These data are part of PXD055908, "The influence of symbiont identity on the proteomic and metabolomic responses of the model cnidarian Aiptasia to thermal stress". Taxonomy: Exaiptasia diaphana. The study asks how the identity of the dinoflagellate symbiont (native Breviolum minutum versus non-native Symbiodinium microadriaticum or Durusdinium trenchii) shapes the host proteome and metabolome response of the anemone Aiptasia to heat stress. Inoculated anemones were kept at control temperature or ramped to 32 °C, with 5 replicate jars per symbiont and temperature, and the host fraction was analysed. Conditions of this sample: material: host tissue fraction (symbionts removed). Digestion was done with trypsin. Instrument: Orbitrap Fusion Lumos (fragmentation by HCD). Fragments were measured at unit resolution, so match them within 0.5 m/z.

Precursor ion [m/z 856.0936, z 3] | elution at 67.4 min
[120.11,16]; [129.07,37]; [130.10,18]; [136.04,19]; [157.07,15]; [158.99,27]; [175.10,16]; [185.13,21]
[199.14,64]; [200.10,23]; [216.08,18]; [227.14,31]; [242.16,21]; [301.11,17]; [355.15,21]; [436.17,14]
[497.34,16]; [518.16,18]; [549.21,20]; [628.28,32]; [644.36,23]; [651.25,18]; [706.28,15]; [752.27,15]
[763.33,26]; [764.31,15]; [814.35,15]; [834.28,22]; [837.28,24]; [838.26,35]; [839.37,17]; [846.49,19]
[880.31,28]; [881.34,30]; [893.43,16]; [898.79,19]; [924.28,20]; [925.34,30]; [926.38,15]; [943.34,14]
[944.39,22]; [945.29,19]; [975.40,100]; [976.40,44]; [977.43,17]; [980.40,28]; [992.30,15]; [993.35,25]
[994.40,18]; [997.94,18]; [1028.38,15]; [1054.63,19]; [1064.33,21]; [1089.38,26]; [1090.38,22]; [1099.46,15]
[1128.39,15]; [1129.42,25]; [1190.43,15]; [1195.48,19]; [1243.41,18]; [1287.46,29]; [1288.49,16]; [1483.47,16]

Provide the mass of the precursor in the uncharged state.
2565.259 Da, obtained as 3 × (m/z − 1.00728).

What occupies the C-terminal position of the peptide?
R, arginine.

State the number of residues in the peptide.
24 amino acid residues.

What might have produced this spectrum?
GHNGWVTQIATNPTNPDTILSSSR [confident, 99%]

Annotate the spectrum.
975.40 = y9 | 976.40 = y9 M+1 | 1287.46 = y12 | 880.31 = b8 | 158.99 = Imm-W | 1089.38 = y10 | 763.33 = y7 | 993.35 = b9 | 1129.42 = y21^2 | 837.28 = y23^3 | 644.36 = y12^2 | 1090.38 = y10 M+1 | 1064.33 = b10 | 549.21 = y5 | 651.25 = b6 | 994.40 = b9 M+1 | 893.43 = b17-H2O^2 | 175.10 = y1 or y3^2 | 1288.49 = y12 M+1 | 497.34 = b9^2 | 752.27 = b7 | 1190.43 = y11 | 157.07 = y1-H2O | 764.31 = y7 M+1 | 436.17 = y4

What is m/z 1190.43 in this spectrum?
What appears at m/z 1190.43 is y11, namely the last 11 residues (TNPDTILSSSR), charge 1+.

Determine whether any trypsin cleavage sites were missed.
Missed cleavages: none.